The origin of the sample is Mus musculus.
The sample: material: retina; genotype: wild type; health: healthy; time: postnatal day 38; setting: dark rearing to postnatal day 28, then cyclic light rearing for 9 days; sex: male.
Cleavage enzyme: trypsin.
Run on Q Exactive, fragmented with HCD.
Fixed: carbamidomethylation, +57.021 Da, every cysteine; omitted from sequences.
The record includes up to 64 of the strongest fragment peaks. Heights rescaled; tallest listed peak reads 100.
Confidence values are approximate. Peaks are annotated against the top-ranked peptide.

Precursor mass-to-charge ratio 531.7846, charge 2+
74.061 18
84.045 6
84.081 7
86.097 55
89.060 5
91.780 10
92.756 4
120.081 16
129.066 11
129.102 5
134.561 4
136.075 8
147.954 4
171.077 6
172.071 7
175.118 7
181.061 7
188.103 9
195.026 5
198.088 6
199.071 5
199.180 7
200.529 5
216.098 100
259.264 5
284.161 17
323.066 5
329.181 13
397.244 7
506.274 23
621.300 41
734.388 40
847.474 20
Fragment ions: 175.118 = y(1); 506.274 = y(4); 621.300 = y(5); 734.388 = y(6); 847.474 = y(7); 216.098 = b(2); 329.181 = b(3); 198.088 = b(2)-H2O; 199.071 = b(2)-NH3; 74.061 = a(1); 188.103 = a(2); 86.097 = immonium L/I
First choice: TNIIDSMLR
ID confidence: very high
Chemical formula: C44H79N13O15S
Share of listed intensity explained: 69%